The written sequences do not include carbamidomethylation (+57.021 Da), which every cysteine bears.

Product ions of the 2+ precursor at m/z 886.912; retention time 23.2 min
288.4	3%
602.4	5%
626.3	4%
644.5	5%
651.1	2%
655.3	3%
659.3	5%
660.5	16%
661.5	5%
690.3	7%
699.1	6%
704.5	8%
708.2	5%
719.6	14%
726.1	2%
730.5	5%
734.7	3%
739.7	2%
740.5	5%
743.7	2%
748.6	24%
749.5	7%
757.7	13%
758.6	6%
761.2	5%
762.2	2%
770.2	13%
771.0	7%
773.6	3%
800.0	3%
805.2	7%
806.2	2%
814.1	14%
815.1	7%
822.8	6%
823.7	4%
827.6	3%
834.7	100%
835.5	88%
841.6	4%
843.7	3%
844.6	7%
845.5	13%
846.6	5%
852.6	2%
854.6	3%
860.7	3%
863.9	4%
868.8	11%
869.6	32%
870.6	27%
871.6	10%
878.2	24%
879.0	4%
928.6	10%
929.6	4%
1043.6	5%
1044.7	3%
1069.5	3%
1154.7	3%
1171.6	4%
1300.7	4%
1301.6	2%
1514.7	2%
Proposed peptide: SFTHEQDSHGNSSVIK (secure)
Molecular formula: C74H113N23O28
Explained intensity: 47%
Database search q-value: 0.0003
Source protein: BTB/POZ domain-containing protein 8 (Btbd8, D3YUB6)
Protein positions: 788-803
Order not fixed by the main ion series: G10-V14
What each peak is:
704.5	y7
841.6	y8 +H
928.6	y9 +S
1043.6	y10 +D
1171.6	y11 +Q
1300.7	y12 +E
651.1	y12^2
719.6	y13^2 +H
770.2	y14^2 +T
843.7	y15^2 +F
602.4	b5
730.5	b6 +Q
845.5	b7 +D
1069.5	b9 +SH
757.7	b14^2
814.1	b15^2 +I
1154.7	y11-17
834.7	y15-18^2
827.6	b7-18
748.6	b14-18^2
878.2	prec-18^2
846.6	b7 13C
929.6	y9 13C
1044.7	y10 13C
1301.6	y12 13C

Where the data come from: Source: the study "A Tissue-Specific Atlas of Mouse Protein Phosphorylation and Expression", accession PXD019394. The sample comes from Mus musculus. Experimental condition: run type: fraction series; material: brain; extract: whole proteome, in-gel tryptic digest; fraction: 4. The protease here was trypsin. Mass spectrometer LTQ Orbitrap, fragmentation CID. Low-resolution MS/MS; allow 0.5 m/z on fragment masses.